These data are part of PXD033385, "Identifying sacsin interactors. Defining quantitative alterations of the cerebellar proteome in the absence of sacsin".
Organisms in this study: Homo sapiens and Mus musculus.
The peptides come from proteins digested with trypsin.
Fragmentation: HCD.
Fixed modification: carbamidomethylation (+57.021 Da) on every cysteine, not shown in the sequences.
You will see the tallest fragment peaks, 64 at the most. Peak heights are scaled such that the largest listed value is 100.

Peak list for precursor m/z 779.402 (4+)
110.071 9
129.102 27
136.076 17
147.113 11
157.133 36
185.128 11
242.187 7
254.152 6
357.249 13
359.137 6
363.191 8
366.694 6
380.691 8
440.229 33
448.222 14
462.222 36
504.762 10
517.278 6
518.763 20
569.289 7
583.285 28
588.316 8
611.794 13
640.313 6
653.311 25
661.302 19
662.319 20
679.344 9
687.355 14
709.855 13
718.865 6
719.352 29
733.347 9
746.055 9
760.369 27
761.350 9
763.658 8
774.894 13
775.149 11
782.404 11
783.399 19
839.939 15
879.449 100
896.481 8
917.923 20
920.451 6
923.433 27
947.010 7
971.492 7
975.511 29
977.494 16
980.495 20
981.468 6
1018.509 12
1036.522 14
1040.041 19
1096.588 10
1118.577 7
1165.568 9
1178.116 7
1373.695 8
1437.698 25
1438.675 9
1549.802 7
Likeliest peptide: ALSDHHVYLEGTLLKPNM(+15.99)VTPGHACPIK
ID confidence: confident
Chemical formula: C138H220N38O40S2; Bond coverage: 20 of 27; Observed mass: 3113.579 Da
Peak assignments:
| m/z | ion |
|---|---|
| 110.071 | imm. H |
| 129.102 | y1-H2O |
| 136.076 | imm. Y |
| 147.113 | y1 |
| 157.133 | a2 |
| 185.128 | b2 |
| 242.187 | y2-H2O |
| 254.152 | b3-H2O |
| 357.249 | y3 |
| 359.137 | PNM(+15.99) internal |
| 363.191 | y6++ |
| 380.691 | b7++ |
| 440.229 | y8++ |
| 462.222 | b8++ |
| 517.278 | y4 |
| 518.763 | b9++ |
| 583.285 | b10++ |
| 588.316 | y5 |
| 611.794 | b11++ |
| 653.311 | b12-H2O++ |
| 661.302 | b6 |
| 662.319 | b12++ |
| 679.344 | b18+++ |
| 687.355 | y13-CH4SO++ |
| 709.855 | b13-H2O++ |
| 718.865 | b13++ |
| 719.352 | y13++ |
| 746.055 | b20+++ |
| 760.369 | b7 |
| 774.894 | p-H2O++++ |
| 775.149 | p-NH3++++ |
| 782.404 | y7 |
| 783.399 | y14++ |
| 839.939 | y15++ |
| 879.449 | y8 |
| 896.481 | y16++ |
| 923.433 | b8 |
| 947.010 | y17++ |
| 975.511 | y18++ |
| 977.494 | y26+++ |
| 980.495 | y9 |
| 1018.509 | b18++ |
| 1036.522 | b9 |
| 1040.041 | y19++ |
| 1096.588 | y20++ |
| 1118.577 | b20++ |
| 1165.568 | b10 |
| 1178.116 | y21++ |
| 1373.695 | y13-CH4SO |
| 1437.698 | y13 |
| 1549.802 | b14 |